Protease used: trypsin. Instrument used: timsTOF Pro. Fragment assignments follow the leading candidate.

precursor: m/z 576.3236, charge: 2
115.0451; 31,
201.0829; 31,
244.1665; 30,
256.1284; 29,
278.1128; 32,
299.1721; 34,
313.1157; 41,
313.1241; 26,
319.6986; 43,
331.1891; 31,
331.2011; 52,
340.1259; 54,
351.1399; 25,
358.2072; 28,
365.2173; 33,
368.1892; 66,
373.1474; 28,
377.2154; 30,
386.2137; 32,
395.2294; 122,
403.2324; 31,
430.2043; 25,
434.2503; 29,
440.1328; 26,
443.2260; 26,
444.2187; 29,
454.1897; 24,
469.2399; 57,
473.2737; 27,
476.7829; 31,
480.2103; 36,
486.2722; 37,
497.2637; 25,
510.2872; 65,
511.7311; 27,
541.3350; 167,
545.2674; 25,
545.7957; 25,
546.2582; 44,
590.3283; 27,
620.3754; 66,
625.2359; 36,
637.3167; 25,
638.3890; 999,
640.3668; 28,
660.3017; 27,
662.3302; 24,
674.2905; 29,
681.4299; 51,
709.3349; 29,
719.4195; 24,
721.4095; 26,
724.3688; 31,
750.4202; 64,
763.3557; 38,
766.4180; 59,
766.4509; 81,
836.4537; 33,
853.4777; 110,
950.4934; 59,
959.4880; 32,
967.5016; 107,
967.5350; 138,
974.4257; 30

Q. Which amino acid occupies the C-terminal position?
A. Lysine [K].

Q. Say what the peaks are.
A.
244.17 → y2 +PK
331.20 → y3 +S
541.34 → y5 +PL
638.39 → y6 +P
319.70 → y6++
766.45 → y7 +Q
853.48 → y8 +S
967.54 → y9 +N
299.17 → b3 +ALN
620.38 → y6-H2O
836.45 → y8-NH3
950.49 → y9-NH3
368.19 → b4-H2O
395.23 → internal PPLS
443.23 → internal LNSQ

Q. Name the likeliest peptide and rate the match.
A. ALNSQPPLSPK
Assignment confidence: 99%

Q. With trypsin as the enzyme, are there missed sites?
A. It has none.

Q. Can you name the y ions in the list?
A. y2, y3, y5, y6, y7, y8 and y9.

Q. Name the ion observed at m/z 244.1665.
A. The peak at m/z 244.1665 is the ion y2, which here means the last 2 residues (PK), charge 1+.